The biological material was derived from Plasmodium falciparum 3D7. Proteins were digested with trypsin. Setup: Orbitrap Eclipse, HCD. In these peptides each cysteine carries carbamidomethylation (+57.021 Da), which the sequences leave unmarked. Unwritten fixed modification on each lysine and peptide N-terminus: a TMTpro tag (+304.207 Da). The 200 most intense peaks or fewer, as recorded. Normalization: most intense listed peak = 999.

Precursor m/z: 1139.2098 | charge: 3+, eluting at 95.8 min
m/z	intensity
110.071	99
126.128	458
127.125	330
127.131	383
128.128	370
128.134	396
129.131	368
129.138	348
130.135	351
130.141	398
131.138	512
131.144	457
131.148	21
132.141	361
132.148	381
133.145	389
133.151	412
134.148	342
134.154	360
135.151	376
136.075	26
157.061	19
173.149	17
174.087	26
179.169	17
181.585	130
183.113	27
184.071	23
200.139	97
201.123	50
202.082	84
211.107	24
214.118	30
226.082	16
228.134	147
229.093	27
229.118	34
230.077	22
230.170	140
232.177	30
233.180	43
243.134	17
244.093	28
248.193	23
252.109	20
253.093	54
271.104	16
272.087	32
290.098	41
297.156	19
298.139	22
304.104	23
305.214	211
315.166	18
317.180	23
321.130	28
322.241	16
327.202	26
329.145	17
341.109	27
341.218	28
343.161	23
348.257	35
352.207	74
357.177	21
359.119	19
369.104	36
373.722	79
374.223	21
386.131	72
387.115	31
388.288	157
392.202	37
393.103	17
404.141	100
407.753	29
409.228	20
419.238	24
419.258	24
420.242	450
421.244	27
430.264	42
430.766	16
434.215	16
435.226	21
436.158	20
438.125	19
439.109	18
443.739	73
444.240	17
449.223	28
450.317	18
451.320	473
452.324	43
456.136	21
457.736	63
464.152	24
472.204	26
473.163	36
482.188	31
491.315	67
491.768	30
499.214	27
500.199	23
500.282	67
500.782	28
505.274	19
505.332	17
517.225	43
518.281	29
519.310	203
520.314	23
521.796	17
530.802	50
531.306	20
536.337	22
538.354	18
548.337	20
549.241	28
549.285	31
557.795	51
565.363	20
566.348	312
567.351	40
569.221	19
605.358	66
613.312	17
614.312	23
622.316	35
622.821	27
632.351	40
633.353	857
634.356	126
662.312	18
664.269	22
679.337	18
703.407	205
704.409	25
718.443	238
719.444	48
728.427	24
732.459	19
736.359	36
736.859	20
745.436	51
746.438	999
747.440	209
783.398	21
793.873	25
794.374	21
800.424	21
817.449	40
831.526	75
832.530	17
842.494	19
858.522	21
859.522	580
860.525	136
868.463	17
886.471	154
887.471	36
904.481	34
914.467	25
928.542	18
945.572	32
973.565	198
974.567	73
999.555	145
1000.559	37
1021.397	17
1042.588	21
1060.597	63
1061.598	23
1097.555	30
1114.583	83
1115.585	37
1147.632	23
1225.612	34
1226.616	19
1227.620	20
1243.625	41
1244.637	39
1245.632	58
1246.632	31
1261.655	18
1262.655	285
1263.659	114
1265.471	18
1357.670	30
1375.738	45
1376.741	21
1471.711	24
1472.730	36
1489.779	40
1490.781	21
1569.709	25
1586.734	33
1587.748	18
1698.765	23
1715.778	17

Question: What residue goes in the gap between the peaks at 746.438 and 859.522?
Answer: The step is 113.084; leucine or isoleucine (L/I) has residue mass 113.084 and matches it.

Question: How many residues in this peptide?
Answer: 24 residues in total.

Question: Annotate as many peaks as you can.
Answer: 451.32: y1; 566.35: y2; 703.41: y3; 352.21: y3^2; 817.45: y4; 409.23: y4^2; 420.24: b1; 519.31: b2; 633.35: b3; 746.44: b4; 859.52: b5; 973.57: b6; 1060.60: b7; 1147.63: b8; 1262.66: b9; 1375.74: b10; 1489.78: b11; 548.34: y2-18; 800.42: y4-17; 886.47: y5-98; 443.74: y5-98^2; 999.56: y6-98; 500.28: y6-98^2; 1114.58: y7-98; 557.80: y7-98^2; 1243.63: y8-98; 622.32: y8-98^2; 1357.67: y9-98; 679.34: y9-98^2; 1471.71: y10-98; 736.36: y10-98^2; 1586.73: y11-98; 793.87: y11-98^2; 1715.78: y12-98; 728.43: b4-18; 842.49: b5-17; 1042.59: b7-18; 1245.63: b9-17; 491.32: a2; 605.36: a3; 718.44: a4; 831.53: a5; 945.57: a6; 174.09: NS-28 internal; 184.07: NS-18 internal; 200.14: NL-28 internal; 201.12: DI-28 internal; 202.08: NS internal; 214.12: VN internal; 226.08: NE-18 internal; 228.13: NL internal; 229.09: NN internal; 229.12: DI internal; 230.08: DN internal; 243.13: LE internal; 244.09: NE internal; 252.11: NH internal; 253.09: HD internal; 272.09: SSD-18 internal; 290.10: SSD internal; 297.16: INS-18 internal; 315.17: INS internal; 327.20: VNL internal; 341.11: EDN-18 internal; 341.22: NLI internal; 343.16: DIN internal; 357.18: NLE internal; 359.12: EDN internal; 404.14: NSSD internal; 472.20: NLED internal; 473.16: EDNN internal; 110.07: immonium H; 305.21: whole tag; 126.13: reporter; 127.13: reporter; 127.13: reporter; 128.13: reporter; 128.13: reporter; 129.13: reporter; 129.14: reporter; 130.14: reporter; 130.14: reporter; 131.14: reporter; 131.14: reporter; 131.15: reporter; 132.14: reporter; 132.15: reporter; 133.15: reporter; 133.15: reporter; 134.15: reporter; 134.15: reporter; 135.15: reporter; 421.24: b1 M+1; 444.24: y5-98^2 M+1; 452.32: y1 M+1; 500.78: y6-98^2 M+1; 520.31: b2 M+1; 567.35: y2 M+1; 622.82: y8-98^2 M+1; 634.36: b3 M+1; 704.41: y3 M+1; 719.44: a4 M+1; 736.86: y10-98^2 M+1; 747.44: b4 M+1; 794.37: y11-98^2 M+1; 832.53: a5 M+1; 860.53: b5 M+1; 887.47: y5-98 M+1; 974.57: b6 M+1; 1000.56: y6-98 M+1; 1061.60: b7 M+1; 1115.59: y7-98 M+1; 1244.64: y8-98 M+1; 1246.63: b9-17 M+1; 1263.66: b9 M+1; 1376.74: b10 M+1; 1490.78: b11 M+1; 1587.75: y11-98 M+1

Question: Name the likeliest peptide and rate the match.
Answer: DVNLINSSDINLEDNNEDIS[+79.9663]NHDK [confident, 99%]

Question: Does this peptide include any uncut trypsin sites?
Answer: The peptide contains none.

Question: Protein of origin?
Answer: Uncharacterized protein (PF3D7_0807600, C0H4S8), residues 414 to 437.

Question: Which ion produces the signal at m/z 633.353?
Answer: Ion b3 is the peak at m/z 633.353: the first 3 residues (DVN), charge 1+.

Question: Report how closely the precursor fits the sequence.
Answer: The theoretical value, m/z 1139.2097, yields a relative error of +0.1 ppm.